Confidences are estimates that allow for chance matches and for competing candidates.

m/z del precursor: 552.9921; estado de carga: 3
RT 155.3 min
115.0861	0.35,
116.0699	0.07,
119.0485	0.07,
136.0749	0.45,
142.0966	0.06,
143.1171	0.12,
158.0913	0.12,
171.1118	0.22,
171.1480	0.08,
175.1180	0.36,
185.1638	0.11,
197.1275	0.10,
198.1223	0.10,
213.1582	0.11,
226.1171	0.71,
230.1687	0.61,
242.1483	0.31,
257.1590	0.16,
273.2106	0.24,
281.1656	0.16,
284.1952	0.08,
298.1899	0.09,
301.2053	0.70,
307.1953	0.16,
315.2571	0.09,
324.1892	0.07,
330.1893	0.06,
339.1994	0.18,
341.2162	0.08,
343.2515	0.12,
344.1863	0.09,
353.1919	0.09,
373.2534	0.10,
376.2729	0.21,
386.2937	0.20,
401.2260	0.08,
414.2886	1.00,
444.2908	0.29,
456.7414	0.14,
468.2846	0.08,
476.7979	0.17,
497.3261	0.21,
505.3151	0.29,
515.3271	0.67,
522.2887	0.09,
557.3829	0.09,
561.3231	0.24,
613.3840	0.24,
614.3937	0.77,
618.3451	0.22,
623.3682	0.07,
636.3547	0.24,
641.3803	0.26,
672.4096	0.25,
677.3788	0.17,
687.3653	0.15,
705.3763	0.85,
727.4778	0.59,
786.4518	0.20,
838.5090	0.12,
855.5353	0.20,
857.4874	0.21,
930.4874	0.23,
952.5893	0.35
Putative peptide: [+229.1629]-ALM[+15.9949]GSPQLVAAVVR (prob. 99%)
Formula: C70[13C]4H130N19[15N]O20S
Precursor error: -3.1 ppm
Cleavages seen: 12 of 13
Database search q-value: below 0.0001
Order not fixed by the main ion series: none
Peak assignments:
internal VA-CO	143.1171
y1-NH3	158.0913
internal VA	171.1118
y1	175.1180
internal LV-CO	185.1638
internal PQ-CO	198.1223
internal LV	213.1582
internal PQ	226.1171
cleaved tag	230.1687
internal QL	242.1483
y2-NH3	257.1590
a1	273.2106
internal LVA	284.1952
b1	301.2053
internal PQL	339.1994
internal QLV	341.2162
y3	373.2534
a2	386.2937
b2	414.2886
y4	444.2908
y9-NH3²⁺	468.2846
y9²⁺	476.7979
b3-CH4SO	497.3261
y5	515.3271
b3	561.3231
y6	614.3937
b4	618.3451
b5-CH4SO	641.3803
a5	677.3788
b5-H2O	687.3653
b5	705.3763
y7	727.4778
y8-NH3	838.5090
y8	855.5353
b7	930.4874
y9	952.5893

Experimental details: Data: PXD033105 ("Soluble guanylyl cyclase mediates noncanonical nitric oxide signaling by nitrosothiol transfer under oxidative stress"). Species in the dataset: Mus musculus and Rattus norvegicus. The digesting enzyme was trypsin. MS used: Q Exactive HF.